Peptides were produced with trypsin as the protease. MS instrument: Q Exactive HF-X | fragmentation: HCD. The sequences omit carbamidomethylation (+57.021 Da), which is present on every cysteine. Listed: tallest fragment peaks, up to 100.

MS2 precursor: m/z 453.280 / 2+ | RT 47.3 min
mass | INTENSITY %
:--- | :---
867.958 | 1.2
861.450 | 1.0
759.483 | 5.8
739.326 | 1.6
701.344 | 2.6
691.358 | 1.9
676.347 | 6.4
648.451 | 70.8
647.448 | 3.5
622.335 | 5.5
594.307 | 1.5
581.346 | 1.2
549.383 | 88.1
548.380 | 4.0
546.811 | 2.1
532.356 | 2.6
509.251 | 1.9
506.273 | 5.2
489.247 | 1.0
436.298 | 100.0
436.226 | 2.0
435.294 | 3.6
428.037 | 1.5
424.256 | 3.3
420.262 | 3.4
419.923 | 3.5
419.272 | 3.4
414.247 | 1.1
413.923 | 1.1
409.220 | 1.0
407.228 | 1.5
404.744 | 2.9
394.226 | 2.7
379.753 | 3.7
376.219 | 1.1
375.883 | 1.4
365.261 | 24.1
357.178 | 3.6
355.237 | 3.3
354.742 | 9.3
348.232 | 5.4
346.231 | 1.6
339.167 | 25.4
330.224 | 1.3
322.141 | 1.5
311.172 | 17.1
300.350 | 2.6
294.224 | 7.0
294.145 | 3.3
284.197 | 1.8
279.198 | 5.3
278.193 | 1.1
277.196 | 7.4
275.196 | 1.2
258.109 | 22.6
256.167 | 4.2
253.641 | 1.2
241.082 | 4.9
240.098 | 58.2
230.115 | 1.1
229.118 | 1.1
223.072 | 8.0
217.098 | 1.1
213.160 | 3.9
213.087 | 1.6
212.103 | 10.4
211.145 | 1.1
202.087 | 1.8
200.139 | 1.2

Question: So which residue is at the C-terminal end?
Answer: Arginine (R).

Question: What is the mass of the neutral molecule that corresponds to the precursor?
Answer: 904.545 Da; that is (m/z − 1.00728) times 2.

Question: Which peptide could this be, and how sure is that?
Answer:
  EQVIAALR(+6.02): confident, 99%

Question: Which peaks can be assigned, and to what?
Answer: internal-VI = 213.160; a2 = 230.115; b2-H2O = 240.098; b2-NH3 = 241.082; internal-IAA = 256.167; b2 = 258.109; y5²⁺ = 275.196; y2-NH3 = 277.196; internal-VIA = 284.197; y2 = 294.224; b3-H2O = 339.167; y3-NH3 = 348.232; internal-VIAA = 355.237; b3 = 357.178; y3 = 365.261; y4-NH3 = 419.272; y4 = 436.298; y5-NH3 = 532.356; y5 = 549.383; y6 = 648.451; y7-NH3 = 759.483

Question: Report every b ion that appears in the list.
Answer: b2 and b3.

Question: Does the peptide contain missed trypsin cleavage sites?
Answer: No missed cleavages.

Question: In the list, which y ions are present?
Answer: y2, y3, y4, y5 and y6.